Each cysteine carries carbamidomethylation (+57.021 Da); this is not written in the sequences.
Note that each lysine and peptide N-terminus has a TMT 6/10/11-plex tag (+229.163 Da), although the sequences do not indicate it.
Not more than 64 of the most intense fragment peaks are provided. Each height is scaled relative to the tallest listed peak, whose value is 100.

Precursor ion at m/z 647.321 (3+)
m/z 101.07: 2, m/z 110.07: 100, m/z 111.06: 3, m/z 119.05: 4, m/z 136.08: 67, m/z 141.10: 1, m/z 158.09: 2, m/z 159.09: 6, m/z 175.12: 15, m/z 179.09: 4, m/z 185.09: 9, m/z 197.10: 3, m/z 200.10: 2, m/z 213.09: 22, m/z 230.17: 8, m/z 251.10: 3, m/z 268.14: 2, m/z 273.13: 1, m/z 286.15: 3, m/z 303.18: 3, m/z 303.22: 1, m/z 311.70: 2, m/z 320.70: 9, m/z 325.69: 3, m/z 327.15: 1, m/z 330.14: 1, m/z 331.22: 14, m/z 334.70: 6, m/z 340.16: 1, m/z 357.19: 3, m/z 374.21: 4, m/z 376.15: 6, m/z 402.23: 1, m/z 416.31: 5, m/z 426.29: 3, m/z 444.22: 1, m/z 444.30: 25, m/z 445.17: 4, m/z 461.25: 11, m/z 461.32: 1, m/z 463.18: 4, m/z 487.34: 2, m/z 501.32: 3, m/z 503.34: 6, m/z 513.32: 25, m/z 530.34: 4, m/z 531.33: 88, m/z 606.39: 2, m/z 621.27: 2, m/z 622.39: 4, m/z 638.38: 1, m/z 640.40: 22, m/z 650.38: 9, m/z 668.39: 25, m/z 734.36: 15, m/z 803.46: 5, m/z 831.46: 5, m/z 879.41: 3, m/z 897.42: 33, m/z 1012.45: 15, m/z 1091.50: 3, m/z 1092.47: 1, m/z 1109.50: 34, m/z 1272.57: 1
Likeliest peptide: TISHYPDYSWSAQR
P(correct): 0.99
Elemental formula: C85[13C]4H127N22[15N]O26; Theoretical neutral mass: 1938.9427 Da; Share of listed intensity explained: 92%; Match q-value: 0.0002; From protein: Cyclin-G-associated kinase (GAK, O14976); Position in protein: 197-210; Measured neutral mass: 1938.941 Da; Stretches of unproven order: S9-W10
Peak labels: {"101.07": "imm Q", "110.07": "imm H", "136.08": "imm Y", "158.09": "y1-17", "159.09": "imm W", "175.12": "y1", "185.09": "internal-PD-28", "200.10": "internal-AQ", "213.09": "internal-PD", "230.17": "tag ion", "251.10": "internal-YS", "286.15": "y2-17", "303.18": "y2", "303.22": "a1", "325.69": "b4-18(2+)", "331.22": "b1", "334.70": "b4(2+)", "357.19": "y3-17", "374.21": "y3", "376.15": "internal-YPD", "416.31": "a2", "426.29": "b2-18", "444.22": "y4-17", "444.30": "b2", "461.25": "y4", "463.18": "internal-PDYS", "503.34": "a3", "513.32": "b3-18", "531.33": "b3", "640.40": "a4", "650.38": "b4-18", "668.39": "b4", "734.36": "y6", "803.46": "a5", "831.46": "b5", "879.41": "y7-18", "897.42": "y7", "1012.45": "y8", "1091.50": "y9-18", "1092.47": "y9-17", "1109.50": "y9", "1272.57": "y10"}

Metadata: Sample: Homo sapiens. Enzyme used for proteolysis: trypsin.